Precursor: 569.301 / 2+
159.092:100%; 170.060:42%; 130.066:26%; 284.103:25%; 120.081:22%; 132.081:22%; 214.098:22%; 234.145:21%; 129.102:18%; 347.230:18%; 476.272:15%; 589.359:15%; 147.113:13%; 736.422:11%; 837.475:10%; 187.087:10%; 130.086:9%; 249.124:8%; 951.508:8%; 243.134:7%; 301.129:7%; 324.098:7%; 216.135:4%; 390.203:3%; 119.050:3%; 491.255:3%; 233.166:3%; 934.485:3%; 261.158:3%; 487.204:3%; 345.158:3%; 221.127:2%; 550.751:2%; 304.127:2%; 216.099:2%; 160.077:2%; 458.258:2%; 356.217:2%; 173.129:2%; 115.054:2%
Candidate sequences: {"WNTFIELSK": 0.99}
Monoisotopic mass: 1136.5866 Da; Intensity explained: 69%; Bond coverage: 8 of 8
Annotation: 147.113 [y1], 234.145 [y2], 347.230 [y3], 476.272 [y4], 589.359 [y5], 736.422 [y6], 837.475 [y7], 951.508 [y8], 301.129 [b2], 129.102 [y1-H2O], 130.086 [y1-NH3], 216.135 [y2-H2O], 458.258 [y4-H2O], 934.485 [y8-NH3], 284.103 [b2-NH3], 216.099 [NT internal], 221.127 [TF-CO internal], 233.166 [FI-CO internal], 243.134 [IE internal], 249.124 [TF internal], 261.158 [FI internal], 356.217 [IEL internal], 390.203 [FIE internal], 120.081 [immonium F], 159.092 [immonium W]

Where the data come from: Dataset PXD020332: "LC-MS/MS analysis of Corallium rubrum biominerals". The analysed material came from Corallium rubrum. Experimental condition: material: sclerites; extract: insoluble organic matrix (acetic acid insoluble); setting: aquarium-cultured colonies, 18 °C seawater. The digesting enzyme was trypsin. Analysis was carried out on Q Exactive HF.